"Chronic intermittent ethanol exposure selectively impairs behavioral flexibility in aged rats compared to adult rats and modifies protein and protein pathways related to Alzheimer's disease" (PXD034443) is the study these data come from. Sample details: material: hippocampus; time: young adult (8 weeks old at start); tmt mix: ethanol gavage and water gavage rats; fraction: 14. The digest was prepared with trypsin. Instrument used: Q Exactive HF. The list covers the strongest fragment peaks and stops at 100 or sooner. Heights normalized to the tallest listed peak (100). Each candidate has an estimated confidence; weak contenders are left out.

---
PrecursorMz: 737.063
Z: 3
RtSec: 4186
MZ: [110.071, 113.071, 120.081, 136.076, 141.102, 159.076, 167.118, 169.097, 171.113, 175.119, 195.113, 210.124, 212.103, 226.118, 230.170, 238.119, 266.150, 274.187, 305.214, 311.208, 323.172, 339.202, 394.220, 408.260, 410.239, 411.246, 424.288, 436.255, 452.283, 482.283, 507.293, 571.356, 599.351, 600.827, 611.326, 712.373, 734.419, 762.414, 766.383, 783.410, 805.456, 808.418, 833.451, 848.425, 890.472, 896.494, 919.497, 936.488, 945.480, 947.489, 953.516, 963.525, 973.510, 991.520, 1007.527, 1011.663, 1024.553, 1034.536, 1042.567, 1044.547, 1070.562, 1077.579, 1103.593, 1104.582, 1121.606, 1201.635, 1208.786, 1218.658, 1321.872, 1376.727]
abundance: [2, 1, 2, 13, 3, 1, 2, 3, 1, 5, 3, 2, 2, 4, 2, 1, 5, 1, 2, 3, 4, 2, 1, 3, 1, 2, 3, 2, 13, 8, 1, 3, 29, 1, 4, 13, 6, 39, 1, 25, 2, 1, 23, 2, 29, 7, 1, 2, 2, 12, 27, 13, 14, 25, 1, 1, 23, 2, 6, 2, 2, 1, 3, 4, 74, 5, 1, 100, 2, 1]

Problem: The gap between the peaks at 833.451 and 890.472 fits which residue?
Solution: Spacing 57.021 -> glycine (G), residue mass 57.021.

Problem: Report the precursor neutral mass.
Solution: Mass (neutral) 2208.167 Da, computed as (m/z − 1.00728) × 3.

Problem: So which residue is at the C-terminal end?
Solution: Arginine, R.

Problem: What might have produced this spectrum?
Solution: (+304.21)-FFYAGTPPAGLATEAHVR
Posterior probability: 0.99

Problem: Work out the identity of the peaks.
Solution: 110.071 = immonium H; 120.081 = immonium F; 136.076 = immonium Y; 141.102 = internal-PA-CO; 159.076 = internal-GT; 167.118 = internal-PP-CO; 169.097 = internal-PA; 171.113 = internal-GL; 175.119 = y1; 195.113 = internal-PP; 226.118 = internal-PAG; 266.150 = internal-PPA; 274.187 = y2; 305.214 = intact tag; 323.172 = internal-PPAG; 339.202 = internal-PAGL; 394.220 = y3-NH3; 410.239 = internal-PAGLA; 411.246 = y3; 424.288 = a1; 436.255 = internal-PPAGL; 452.283 = b1; 482.283 = y4; 507.293 = internal-PPAGLA; 571.356 = a2; 599.351 = b2; 600.827 = y12-H2O^2; 611.326 = y5; 712.373 = y6; 734.419 = a3; 762.414 = b3; 766.383 = y7-NH3; 783.410 = y7; 805.456 = a4; 833.451 = b4; 890.472 = b5; 896.494 = y8; 936.488 = y9-NH3; 953.516 = y9; 963.525 = a6; 973.510 = b6-H2O; 991.520 = b6; 1007.527 = y10-NH3; 1024.553 = y10; 1070.562 = b7-H2O; 1103.593 = y11-H2O; 1104.582 = y11-NH3; 1121.606 = y11; 1201.635 = y12-NH3; 1218.658 = y12; 1376.727 = y14